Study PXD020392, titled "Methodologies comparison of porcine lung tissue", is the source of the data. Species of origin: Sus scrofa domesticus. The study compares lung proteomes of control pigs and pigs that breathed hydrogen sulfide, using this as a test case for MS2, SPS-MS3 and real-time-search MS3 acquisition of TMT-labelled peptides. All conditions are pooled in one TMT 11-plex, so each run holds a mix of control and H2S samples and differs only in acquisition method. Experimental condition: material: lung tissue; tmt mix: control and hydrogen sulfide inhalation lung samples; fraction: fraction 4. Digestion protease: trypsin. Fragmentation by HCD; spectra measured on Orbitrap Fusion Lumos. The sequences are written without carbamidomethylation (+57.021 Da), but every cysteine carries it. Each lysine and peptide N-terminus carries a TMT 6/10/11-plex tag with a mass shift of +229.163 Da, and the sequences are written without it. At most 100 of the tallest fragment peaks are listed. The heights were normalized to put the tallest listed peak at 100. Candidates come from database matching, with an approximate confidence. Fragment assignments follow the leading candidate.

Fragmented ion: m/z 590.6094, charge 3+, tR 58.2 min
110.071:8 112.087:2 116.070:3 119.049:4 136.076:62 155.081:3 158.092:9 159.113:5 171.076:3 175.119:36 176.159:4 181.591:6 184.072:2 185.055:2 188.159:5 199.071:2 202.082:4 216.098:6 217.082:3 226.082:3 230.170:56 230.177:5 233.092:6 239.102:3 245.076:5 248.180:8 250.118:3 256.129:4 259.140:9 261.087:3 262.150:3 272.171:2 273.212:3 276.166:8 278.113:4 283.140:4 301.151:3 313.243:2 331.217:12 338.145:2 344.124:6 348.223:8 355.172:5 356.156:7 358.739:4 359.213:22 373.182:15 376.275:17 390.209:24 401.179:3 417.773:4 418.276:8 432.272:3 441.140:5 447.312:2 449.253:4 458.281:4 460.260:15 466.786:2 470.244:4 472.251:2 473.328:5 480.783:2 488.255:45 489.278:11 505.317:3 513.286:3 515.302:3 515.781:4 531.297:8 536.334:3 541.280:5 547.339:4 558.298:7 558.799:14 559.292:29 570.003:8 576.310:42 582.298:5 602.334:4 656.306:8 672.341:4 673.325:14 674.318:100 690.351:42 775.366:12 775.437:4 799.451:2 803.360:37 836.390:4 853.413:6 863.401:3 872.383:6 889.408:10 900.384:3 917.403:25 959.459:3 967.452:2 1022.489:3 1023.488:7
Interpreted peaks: y1 +R (175.12), y2 +T (276.17), y3 +N (390.21), y4 +V (489.28), y5 +S (576.31), y6 +N (690.35), y7 +Y (853.41), y8 +N (967.45), b1 +E (359.21), b2 +E (488.26), b3 +A (559.29), b4 +D (674.32), b5 +E (803.36), b6 +N (917.40), y1-NH3 (158.09), y2-NH3 (259.14), y3-NH3 (373.18), y4-NH3 (472.25), y5-H2O (558.30), y6-H2O (672.34), y6-NH3 (673.33), y7-NH3 (836.39), b2-H2O (470.24), b3-H2O (541.28), b4-H2O (656.31), b6-NH3 (900.38), a1 (331.22), a2 (460.26), a3 (531.30), a5 (775.37), a6 (889.41), internal NS-H2O (184.07), internal NS (202.08), internal NT (216.10), internal DE-CO (217.08), internal DE (245.08), internal NY-CO (250.12), internal NY (278.11), internal NSV-H2O (283.14), internal NSV (301.15), imm(R-NH3) (112.09), imm(Y) (136.08), whole tag (230.17)
Top candidate: EEADENYNSVNTR
Assignment confidence: 0.99
Competing matches: none found
Modified residues: only the fixed ones | Formula: C69[13C]4H113N20[15N]O30 | Calculated monoisotopic mass: 1768.8067 Da | Backbone bonds with an ion: 12 of 12 | Neutral mass: 1768.806 Da | Residues whose order the peaks leave open: none